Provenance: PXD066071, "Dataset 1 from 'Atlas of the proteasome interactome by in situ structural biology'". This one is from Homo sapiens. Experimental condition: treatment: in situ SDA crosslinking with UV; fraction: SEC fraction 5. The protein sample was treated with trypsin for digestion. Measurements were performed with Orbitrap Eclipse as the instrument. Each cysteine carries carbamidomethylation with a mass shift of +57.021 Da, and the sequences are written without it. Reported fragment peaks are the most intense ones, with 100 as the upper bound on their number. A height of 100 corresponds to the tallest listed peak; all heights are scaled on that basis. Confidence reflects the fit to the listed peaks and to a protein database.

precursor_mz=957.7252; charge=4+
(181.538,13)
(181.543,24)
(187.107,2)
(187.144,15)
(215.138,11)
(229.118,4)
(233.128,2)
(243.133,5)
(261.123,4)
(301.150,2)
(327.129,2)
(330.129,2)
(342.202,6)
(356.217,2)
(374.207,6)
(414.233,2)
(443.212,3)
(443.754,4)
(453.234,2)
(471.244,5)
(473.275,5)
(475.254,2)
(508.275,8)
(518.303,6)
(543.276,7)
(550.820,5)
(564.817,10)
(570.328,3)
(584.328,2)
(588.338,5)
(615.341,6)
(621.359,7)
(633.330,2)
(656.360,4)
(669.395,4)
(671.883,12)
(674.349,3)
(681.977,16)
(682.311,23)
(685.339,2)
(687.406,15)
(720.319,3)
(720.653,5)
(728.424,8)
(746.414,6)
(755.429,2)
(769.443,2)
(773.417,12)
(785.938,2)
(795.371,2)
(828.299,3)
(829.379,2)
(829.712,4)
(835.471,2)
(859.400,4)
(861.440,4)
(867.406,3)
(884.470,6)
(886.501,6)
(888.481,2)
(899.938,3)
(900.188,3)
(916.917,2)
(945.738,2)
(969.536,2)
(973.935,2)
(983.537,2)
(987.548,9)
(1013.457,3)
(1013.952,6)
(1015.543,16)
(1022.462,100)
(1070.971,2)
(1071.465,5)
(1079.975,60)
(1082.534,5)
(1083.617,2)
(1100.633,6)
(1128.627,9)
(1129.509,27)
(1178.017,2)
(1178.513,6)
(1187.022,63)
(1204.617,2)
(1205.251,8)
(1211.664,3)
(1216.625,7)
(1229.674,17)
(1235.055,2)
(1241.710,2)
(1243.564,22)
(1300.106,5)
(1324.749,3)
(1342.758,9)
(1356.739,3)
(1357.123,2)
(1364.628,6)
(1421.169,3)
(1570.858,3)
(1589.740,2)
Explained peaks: y4 518.303, y5 +D 633.330, y6 +L 746.414, y7 +D 861.440, y11 1216.625, y14 +EED 1589.740, y14²⁺ 795.371, y15²⁺ +Q 859.400, y16²⁺ +D 916.917, y17²⁺ +N 973.935, y18²⁺ +P 1022.462, y18³⁺ 681.977, y19²⁺ +D 1079.975, y19³⁺ 720.319, y20²⁺ +V 1129.509, y21²⁺ +D 1187.022, y22²⁺ +L 1243.564, y22³⁺ 829.379, y23²⁺ +L 1300.106, y24²⁺ +E 1364.628, y25²⁺ +I 1421.169, y32³⁺ 1205.251, b2 +TL 215.138, b4 +PY 475.254, b5 +L 588.338, b6 +V 687.406, b8 +SN 888.481, b9 +V 987.548, b10 +I 1100.633, b11 +E 1229.674, b12 +L 1342.758, b14 +LD 1570.858, y18-H2O²⁺ 1013.457, y18-NH3²⁺ 1013.952, y19-H2O²⁺ 1070.971, y19-NH3²⁺ 1071.465, y21-H2O²⁺ 1178.017, y21-NH3²⁺ 1178.513, y22-NH3²⁺ 1235.055, b5-H2O 570.328, b6-H2O 669.395, b9-H2O 969.536, b11-H2O 1211.664, b12-H2O 1324.749, a2 187.144, internal VS 187.107, internal LD 229.118, internal PY-CO 233.128, internal IE 243.133, internal PY 261.123, internal VSN 301.150, internal DPN 327.129, internal DVD 330.129, internal VIE 342.202, internal IEL 356.217, internal LPY 374.207, internal LVSN 414.233, internal LDVD 443.212, internal ELLD 471.244, internal PYLV 473.275, internal PYLVSN 674.349, y18³⁺ M+1 682.311, y19³⁺ M+1 720.653, y22³⁺ M+1 829.712
Putative peptide: TLPYLVSNVIELLDVDPNDQEEDGANIDLDSQRK (confident)
PTMs: none | Molecular formula: C164H263N43O62 | Calculated mass: 3826.8749 Da | Bonds covered: 22 of 33 | Species: Homo sapiens | Residues whose order the peaks leave open: T1-L2, P3-Y4, S7-N8, E21-D23, G24-I27, S31-K34